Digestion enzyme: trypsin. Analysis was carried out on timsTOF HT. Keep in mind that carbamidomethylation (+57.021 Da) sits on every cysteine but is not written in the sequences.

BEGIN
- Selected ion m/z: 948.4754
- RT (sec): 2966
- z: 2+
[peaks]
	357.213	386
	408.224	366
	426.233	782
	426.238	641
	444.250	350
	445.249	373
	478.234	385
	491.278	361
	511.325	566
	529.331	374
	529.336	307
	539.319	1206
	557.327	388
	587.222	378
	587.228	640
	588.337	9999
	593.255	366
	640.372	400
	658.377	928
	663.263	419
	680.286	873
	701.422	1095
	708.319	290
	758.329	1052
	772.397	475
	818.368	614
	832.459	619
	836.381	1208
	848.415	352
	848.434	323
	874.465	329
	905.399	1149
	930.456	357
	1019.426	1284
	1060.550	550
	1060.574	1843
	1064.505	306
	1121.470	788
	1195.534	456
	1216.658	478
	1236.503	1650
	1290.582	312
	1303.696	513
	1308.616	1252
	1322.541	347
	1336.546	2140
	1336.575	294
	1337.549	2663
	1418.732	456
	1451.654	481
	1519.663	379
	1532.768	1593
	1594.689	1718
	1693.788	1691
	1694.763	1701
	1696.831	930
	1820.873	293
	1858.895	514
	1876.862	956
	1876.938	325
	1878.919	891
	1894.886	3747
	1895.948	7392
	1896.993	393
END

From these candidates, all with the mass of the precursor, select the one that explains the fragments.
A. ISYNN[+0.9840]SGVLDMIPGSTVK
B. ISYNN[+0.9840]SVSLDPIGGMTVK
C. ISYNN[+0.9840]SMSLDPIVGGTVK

Answer: A
Matches (b and y ions) = 17 for A, 8 for B and 8 for C.

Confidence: 0.95
What each peak is: 357.213 is internal SGVL | 478.234 is b4 | 491.278 is y5 | 588.337 is y6 | 593.255 is b5 | 663.263 is b6-NH3 | 680.286 is b6 | 701.422 is y7 | 818.368 is b8-H2O | 832.459 is y8 | 836.381 is b8 | 848.415 is y16^2 | 930.456 is y9-NH3 | 1060.574 is y10 | 1064.505 is b10 | 1195.534 is b11 | 1216.658 is y12 | 1290.582 is b12-H2O | 1303.696 is y13 | 1308.616 is b12 | 1418.732 is y14 | 1532.768 is y15 | 1895.948 is precursor